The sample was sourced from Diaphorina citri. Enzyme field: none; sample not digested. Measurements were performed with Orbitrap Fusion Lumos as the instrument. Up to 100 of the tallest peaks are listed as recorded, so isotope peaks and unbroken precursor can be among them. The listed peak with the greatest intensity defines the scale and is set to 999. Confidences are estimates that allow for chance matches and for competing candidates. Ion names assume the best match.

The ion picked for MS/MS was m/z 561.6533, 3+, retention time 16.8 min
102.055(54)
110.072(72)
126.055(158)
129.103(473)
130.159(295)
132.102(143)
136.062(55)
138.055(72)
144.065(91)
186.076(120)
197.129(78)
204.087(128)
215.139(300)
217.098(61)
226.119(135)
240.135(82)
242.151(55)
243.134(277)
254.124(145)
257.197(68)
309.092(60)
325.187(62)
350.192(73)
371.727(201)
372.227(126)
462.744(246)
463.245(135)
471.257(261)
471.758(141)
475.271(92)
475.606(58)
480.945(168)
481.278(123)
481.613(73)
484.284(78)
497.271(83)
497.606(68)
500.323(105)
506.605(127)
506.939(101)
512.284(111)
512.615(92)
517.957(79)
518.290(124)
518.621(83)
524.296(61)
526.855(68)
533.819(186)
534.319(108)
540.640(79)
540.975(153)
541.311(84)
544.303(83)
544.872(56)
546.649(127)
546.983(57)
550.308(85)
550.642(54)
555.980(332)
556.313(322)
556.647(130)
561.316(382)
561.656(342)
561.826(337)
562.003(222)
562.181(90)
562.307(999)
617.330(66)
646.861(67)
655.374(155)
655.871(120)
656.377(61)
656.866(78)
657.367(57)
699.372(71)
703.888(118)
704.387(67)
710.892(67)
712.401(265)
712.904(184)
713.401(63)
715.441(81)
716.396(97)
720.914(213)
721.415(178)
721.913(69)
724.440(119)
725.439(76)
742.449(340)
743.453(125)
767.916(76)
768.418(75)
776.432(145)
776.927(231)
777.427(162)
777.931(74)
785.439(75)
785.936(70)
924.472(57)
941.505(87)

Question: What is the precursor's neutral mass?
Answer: Evaluating 3 × (m/z − 1.00728) gives 1681.938 Da.

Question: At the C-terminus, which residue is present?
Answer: L/I, leucine or isoleucine.

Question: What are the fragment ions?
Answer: {"102.055": "Imm-E", "132.102": "y1", "215.139": "a2", "226.119": "internal PQ", "242.151": "y2-H2O", "243.134": "b2", "257.197": "internal KK", "325.187": "internal PQV", "350.192": "y6-NH3^2", "371.727": "b6^2", "372.227": "internal KKD", "462.744": "y8-NH3^2", "463.245": "y8-NH3^2 M+1", "471.257": "y8^2", "471.758": "y8^2 M+1", "480.945": "y12^3", "481.278": "y12^3 M+1", "481.613": "y12^3 M+2", "484.284": "b8^2", "500.323": "internal KKKD", "533.819": "b9^2", "534.319": "b9^2 M+1", "555.980": "p-NH3^3", "556.313": "p-NH3^3 M+1", "556.647": "p-NH3^3 M+2", "561.656": "p^3", "617.330": "y5", "646.861": "b11-NH3^2", "655.374": "b11^2", "655.871": "b11^2 M+1", "656.377": "b11^2 M+2", "699.372": "y6-NH3", "703.888": "b12-NH3^2", "704.387": "b12-NH3^2 M+1", "712.401": "b12^2", "712.904": "b12^2 M+1", "713.401": "b12^2 M+2", "716.396": "y6", "720.914": "y12^2", "721.415": "y12^2 M+1", "721.913": "y12^2 M+2", "724.440": "b6-H2O", "725.439": "b6-H2O M+1", "742.449": "b6", "743.453": "b6 M+1", "767.916": "b13-NH3^2", "768.418": "b13-NH3^2 M+1", "776.432": "b13^2", "776.927": "y13-NH3^2", "777.427": "y13-NH3^2 M+1", "777.931": "y13-NH3^2 M+2", "785.439": "y13^2", "785.936": "y13^2 M+1", "924.472": "y8-NH3", "941.505": "y8"}

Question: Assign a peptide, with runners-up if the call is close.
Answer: {"LEKKKDPQVKDNQL": 0.99}